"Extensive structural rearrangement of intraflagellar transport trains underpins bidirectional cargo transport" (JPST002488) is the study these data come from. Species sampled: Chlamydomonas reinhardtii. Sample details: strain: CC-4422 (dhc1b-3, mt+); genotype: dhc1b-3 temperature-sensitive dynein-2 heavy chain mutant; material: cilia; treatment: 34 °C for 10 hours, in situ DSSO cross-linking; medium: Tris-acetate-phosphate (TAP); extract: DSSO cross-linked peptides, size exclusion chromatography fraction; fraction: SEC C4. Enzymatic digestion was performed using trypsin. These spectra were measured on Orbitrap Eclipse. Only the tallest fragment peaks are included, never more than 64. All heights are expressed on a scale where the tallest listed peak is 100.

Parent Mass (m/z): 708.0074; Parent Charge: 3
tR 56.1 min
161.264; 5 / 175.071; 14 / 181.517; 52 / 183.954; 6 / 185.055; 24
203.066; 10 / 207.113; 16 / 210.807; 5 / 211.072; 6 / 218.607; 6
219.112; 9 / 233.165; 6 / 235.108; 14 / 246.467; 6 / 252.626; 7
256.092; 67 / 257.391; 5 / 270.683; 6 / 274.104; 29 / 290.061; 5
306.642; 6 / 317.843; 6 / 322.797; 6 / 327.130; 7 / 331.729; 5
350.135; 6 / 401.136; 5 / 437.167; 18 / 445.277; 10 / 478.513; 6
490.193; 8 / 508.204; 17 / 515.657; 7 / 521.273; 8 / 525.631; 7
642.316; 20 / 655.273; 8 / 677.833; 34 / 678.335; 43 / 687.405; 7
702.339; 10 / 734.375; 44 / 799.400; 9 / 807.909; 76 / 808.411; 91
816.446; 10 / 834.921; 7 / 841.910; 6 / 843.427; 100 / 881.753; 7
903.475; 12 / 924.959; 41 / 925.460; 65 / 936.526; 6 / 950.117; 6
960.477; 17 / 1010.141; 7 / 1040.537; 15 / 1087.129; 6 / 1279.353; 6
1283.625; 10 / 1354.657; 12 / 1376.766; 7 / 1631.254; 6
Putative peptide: DSAYAFLANEHSELEGQLK
Chance of being right: 99%
Modifications: none
Molecular formula: C93H140N24O33
Intensity explained: 77%
Bond coverage: 12 of 18
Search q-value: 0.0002
Observed mass: 2121.000 Da
Order taken from the database: D1-S2, N9-E10, L14-E15, G16-K19
Annotation: a2 = 175.071, b2-18 = 185.055, b2 = 203.066, int. AY-28 = 207.113, int. AF = 219.112, int. AY = 235.108, b3-18 = 256.092, b3 = 274.104, b4 = 437.167, y4 = 445.277, b5-18 = 490.193, b5 = 508.204, y11^2 = 642.316, b6 = 655.273, y12^2 = 677.833, y12^2 iso1 = 678.335, y6 = 687.405, y13^2 = 734.375, y14-17^2 = 799.400, y14^2 = 807.909, y14^2 iso1 = 808.411, y7 = 816.446, y15-17^2 = 834.921, y15^2 = 843.427, y8 = 903.475, y16^2 = 924.959, y16^2 iso1 = 925.460, y17^2 = 960.477, y9 = 1040.537, y11 = 1283.625, y12 = 1354.657